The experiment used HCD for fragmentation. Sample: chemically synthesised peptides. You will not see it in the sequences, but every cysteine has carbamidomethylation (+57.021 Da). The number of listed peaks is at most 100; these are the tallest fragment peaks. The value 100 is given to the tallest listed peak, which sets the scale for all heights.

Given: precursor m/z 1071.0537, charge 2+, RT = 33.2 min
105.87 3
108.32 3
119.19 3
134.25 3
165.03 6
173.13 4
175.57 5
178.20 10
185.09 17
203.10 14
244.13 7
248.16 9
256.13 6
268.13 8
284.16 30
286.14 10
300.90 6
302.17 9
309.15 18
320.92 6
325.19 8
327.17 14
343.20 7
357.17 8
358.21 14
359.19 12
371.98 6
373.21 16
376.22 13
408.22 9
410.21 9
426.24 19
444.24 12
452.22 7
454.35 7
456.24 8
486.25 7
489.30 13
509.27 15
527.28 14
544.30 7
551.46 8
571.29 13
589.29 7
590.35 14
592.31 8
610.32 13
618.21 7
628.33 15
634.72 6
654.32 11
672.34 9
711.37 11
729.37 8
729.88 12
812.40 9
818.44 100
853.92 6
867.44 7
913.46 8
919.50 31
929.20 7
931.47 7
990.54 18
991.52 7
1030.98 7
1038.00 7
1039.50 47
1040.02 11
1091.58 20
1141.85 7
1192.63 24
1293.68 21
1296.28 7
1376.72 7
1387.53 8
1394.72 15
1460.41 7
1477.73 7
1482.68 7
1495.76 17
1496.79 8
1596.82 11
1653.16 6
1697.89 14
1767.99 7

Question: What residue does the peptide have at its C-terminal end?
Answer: Lysine, i.e. K.

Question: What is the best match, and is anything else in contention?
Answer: TTVAATTTTTTTATPMTLQTK
Chance of being right: 0.99

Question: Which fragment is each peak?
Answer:
mz,ion
185.09,b2-H2O
203.10,b2
244.13,internal AAT
248.16,y2
284.16,b3-H2O
302.17,b3
325.19,internal TLQ-H2O
343.20,internal TLQ
358.21,y3-H2O
359.19,y3-NH3
373.21,b4
376.22,y3
426.24,b5-H2O
444.24,b5
489.30,y4
527.28,b6-H2O
571.29,internal PMTLQ
590.35,y5
628.33,b7-H2O
672.34,internal PMTLQT
729.37,b8-H2O
818.44,y7
919.50,y8
931.47,b10-H2O
990.54,y9
1091.58,y10
1192.63,y11
1293.68,y12
1376.72,y13-H2O
1394.72,y13
1495.76,y14
1596.82,y15
1697.89,y16

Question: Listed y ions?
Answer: y2, y3, y4, y5, y7, y8, y9, y10, y11, y12, y13, y14, y15 and y16.

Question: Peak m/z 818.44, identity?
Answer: The ion y7 gives the peak at m/z 818.44; it corresponds to the last 7 residues (PMTLQTK), charge 1+.

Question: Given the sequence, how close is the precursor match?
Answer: The expected m/z is 1071.0539, making the error -0.2 ppm.